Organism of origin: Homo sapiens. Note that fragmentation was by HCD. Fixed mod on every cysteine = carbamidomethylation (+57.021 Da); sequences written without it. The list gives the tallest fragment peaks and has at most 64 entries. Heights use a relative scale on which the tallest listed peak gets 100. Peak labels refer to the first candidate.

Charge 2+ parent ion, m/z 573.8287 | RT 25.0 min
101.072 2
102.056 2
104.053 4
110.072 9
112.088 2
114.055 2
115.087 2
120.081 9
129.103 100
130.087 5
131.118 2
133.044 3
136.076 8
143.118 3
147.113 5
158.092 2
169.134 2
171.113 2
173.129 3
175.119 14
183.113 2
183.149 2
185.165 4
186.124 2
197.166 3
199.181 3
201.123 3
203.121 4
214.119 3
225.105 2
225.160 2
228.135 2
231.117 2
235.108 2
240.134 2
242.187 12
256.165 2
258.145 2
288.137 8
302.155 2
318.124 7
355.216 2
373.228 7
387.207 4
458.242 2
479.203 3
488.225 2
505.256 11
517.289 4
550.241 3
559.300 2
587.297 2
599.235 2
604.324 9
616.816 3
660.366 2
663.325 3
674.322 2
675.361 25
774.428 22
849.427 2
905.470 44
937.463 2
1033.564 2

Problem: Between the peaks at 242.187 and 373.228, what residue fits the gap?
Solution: Observed 131.041, residue mass 131.040, matched to methionine (M).

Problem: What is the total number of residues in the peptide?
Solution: Length: 10 residues.

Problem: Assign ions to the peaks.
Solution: 905.470 (y8); 675.361 (y6); 774.428 (y7); 175.119 (y1); 242.187 (b2); 505.256 (y4); 604.324 (y5); 318.124 (y2-NH3); 373.228 (b3); 203.121 (int. MV-CO); 517.289 (y9++); 104.053 (immonium M); 143.118 (int. VA-CO); 133.044 (immonium C(cam)); 231.117 (int. MV); 228.135 (int. AVG); 225.160 (b2-NH3); 488.225 (y4-NH3); 302.155 (int. MVA); 112.088 (immonium R-NH3); 171.113 (int. VA); 1033.564 (y9); 355.216 (b3-H2O); 587.297 (y5-NH3); 158.092 (y1-NH3)

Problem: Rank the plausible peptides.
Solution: IKMVAVGICR 99%

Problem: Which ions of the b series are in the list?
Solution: b2 and b3.